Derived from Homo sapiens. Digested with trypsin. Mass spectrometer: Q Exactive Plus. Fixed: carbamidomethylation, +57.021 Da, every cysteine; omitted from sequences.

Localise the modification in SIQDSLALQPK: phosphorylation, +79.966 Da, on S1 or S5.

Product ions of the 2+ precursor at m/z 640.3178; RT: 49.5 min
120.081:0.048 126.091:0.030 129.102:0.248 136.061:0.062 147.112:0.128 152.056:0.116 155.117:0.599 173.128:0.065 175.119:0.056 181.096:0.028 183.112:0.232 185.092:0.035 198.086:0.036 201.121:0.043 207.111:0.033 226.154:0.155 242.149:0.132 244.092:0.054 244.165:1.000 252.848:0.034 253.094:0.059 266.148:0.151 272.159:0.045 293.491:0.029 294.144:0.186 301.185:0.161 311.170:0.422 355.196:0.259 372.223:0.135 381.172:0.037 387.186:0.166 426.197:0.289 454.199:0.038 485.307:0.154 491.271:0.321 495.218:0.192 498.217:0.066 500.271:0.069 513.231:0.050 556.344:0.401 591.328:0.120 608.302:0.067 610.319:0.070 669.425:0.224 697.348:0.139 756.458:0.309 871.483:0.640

A modification at S1 accounts for y_9++ at 500.271, y_7 at 756.458 and y_8 at 871.483, whereas one at S5 does not. The site is S1: S(+79.97)IQDSLALQPK.

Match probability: 99%
Identified fragments:
  244.165 y_2
  871.483 y_8
  311.170 b_3-H3PO4
  556.344 y_5
  491.271 y_9-H2O++
  756.458 y_7
  426.197 b_4-H3PO4
  355.196 y_3-NH3
  129.102 y_1-H2O
  183.112 b_2-H3PO4
  669.425 y_6
  387.186 DSLA internal
  226.154 y_2-H2O
  485.307 y_4
  697.348 b_7-H3PO4
  372.223 y_3
  242.149 IQ internal
  147.112 y_1
  591.328 parent-H3PO4++
  500.271 y_9++
  173.128 SL-CO internal
  253.094 a_2
  244.092 QD internal
  513.231 b_5-H3PO4
  272.159 SLA internal
  201.121 SL internal